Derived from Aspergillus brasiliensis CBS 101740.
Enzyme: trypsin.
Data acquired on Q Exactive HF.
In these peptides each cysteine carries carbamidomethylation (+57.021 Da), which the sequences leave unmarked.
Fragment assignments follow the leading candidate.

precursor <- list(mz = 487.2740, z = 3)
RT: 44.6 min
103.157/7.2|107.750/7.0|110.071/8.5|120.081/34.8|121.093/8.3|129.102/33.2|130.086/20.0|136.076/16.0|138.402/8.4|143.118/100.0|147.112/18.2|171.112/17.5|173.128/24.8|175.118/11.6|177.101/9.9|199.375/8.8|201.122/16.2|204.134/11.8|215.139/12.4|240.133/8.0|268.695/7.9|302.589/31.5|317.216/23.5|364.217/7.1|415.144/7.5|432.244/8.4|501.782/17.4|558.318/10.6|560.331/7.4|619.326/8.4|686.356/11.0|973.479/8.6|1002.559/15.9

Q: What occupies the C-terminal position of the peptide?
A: It is lysine (K).

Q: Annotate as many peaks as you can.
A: 147.112 = y1, 204.134 = y2, 317.216 = y3, 432.244 = y4, 560.331 = y5, 1002.559 = y9, 501.782 = y9 2+, 558.318 = y10 2+, 171.112 = b2, 129.102 = y1-H2O, 130.086 = y1-NH3, 240.133 = b3-H2O, 143.118 = a2, 173.128 = internal LS-CO, 201.122 = internal LS

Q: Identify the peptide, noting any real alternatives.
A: GLSSISNQIKDLGK
ID confidence: 0.99

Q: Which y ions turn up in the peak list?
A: y1, y2, y3, y4, y5, y9 and y10.

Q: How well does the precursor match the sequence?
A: The theoretical value, m/z 487.2753, yields a relative error of -2.8 ppm.

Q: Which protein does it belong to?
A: Acetyltransferase component of pyruvate dehydrogenase complex (ASPBRDRAFT_42030, A0A1L9UKU3), residues 366 to 379.